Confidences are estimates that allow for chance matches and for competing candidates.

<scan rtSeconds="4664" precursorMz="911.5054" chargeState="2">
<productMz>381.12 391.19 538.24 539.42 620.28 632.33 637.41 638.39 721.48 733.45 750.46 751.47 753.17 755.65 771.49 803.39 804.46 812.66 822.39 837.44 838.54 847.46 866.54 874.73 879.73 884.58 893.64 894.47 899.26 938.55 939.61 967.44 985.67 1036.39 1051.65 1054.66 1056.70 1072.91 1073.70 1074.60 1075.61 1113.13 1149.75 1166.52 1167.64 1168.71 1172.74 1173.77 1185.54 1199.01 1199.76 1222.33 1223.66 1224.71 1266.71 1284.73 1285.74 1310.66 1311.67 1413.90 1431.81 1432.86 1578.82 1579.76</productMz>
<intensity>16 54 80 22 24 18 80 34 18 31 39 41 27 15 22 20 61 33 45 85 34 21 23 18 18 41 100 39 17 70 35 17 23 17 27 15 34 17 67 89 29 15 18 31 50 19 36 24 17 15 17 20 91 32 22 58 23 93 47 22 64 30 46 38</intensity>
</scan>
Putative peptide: VVISLSGDLTSLVFM[Oxidation]PK, secure, 99%
PTMs: oxidation on M15
Calculated mass: 1820.9958 Da
Bonds covered: 12 of 16
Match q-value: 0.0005
Fragment ions: 381.12 -> b4-H2O; 391.19 -> y3; 538.24 -> y4; 539.42 -> y4 isotope; 620.28 -> y5-NH3; 637.41 -> y5; 638.39 -> y5 isotope; 750.46 -> y6; 771.49 -> b8; 803.39 -> y15-H2O++; 812.66 -> y15++; 837.44 -> y7; 838.54 -> y7 isotope; 866.54 -> b9-H2O; 884.58 -> b9; 938.55 -> y8; 939.61 -> y8 isotope; 985.67 -> b10; 1051.65 -> y9; 1054.66 -> b11-H2O; 1166.52 -> y10; 1167.64 -> b12-H2O; 1168.71 -> b12-H2O isotope; 1185.54 -> b12; 1223.66 -> y11; 1224.71 -> y11 isotope; 1266.71 -> b13-H2O; 1284.73 -> b13; 1285.74 -> b13 isotope; 1310.66 -> y12; 1311.67 -> y12 isotope; 1431.81 -> b14; 1432.86 -> b14 isotope; 1578.82 -> b15; 1579.76 -> b15 isotope

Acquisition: Cleaved with trypsin. Run on LTQ Orbitrap Velos, fragmented with CID. Low-resolution MS/MS; allow 0.5 m/z on fragment masses.